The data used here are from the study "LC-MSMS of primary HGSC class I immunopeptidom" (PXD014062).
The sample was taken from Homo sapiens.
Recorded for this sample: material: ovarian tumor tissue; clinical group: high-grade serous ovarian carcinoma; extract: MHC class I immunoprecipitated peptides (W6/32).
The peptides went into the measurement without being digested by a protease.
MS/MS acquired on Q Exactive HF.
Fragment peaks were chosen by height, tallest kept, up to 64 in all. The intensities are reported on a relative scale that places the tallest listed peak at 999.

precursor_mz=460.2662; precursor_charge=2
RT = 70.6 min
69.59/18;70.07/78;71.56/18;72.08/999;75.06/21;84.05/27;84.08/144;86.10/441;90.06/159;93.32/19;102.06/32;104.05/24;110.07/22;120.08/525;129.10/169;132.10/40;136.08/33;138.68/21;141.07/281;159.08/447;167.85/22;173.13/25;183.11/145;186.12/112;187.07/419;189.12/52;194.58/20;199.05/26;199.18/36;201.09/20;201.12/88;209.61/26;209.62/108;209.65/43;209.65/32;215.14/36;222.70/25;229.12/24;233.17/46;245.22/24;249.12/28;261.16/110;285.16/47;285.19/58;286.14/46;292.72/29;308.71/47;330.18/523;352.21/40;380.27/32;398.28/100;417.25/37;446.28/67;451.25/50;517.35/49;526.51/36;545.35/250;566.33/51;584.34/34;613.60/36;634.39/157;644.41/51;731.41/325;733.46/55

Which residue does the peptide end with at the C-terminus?
A = alanine.

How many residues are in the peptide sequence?
Number of residues: 9.

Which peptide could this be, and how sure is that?
GEVGKLFVA
How sure: 0.98

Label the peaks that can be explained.
y1 90.06 | y2 189.12 | y6 634.39 | y7 733.46 | b2 187.07 | b3 286.14 | b6 584.34 | b7 731.41 | b6-H2O 566.33 | a2 159.08 | internal GK 186.12 | internal EV-CO 201.12 | internal EV 229.12 | internal LF-CO 233.17 | internal LF 261.16 | internal VGK 285.19 | internal VGKL 398.28 | internal GKLF 446.28 | imm V 72.08 | imm E-H2O 84.05 | imm K-NH3 84.08 | imm L/I 86.10 | imm E 102.06 | imm F 120.08